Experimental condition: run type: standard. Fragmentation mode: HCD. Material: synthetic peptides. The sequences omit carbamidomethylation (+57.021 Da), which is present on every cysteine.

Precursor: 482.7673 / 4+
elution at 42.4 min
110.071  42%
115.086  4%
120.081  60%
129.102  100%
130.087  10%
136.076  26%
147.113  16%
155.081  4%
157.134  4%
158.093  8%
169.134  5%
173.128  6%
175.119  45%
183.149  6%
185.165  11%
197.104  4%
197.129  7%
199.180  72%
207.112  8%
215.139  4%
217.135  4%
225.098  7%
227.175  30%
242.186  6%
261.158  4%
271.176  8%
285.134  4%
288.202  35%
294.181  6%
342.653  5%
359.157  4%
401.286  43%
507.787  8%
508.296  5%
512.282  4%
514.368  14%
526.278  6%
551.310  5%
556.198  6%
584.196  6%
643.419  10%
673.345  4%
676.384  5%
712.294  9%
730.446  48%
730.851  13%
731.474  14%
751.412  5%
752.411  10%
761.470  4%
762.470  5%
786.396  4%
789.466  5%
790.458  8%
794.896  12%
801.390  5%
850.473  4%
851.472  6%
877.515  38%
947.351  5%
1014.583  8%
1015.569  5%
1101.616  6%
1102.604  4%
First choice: IIIKDDESHFSEILLR (0.99)
Mods: none | Formula: C87H142N22O27 | Precursor mass error: -0.7 ppm | Matched intensity: 61% | Neutral mass: 1927.040 Da | Residues whose order the peaks leave open: D6-E7
Annotated peaks:
110.07  imm H
120.08  imm F
158.09  y1-NH3+
175.12  y1+
197.10  int. SH-CO
199.18  a2+
225.10  int. SH
227.18  b2+
242.19  int. IK
271.18  y2-NH3+
285.13  int. HF
288.20  y2+
359.16  int. KDD
401.29  y3+
507.79  y8++
514.37  y4+
526.28  b9++
551.31  y9++
643.42  y5+
673.35  y11++
730.45  y6+
730.85  y12++
786.40  y13-NH3++
794.90  y13++
877.52  y7+
1014.58  y8+
1101.62  y9+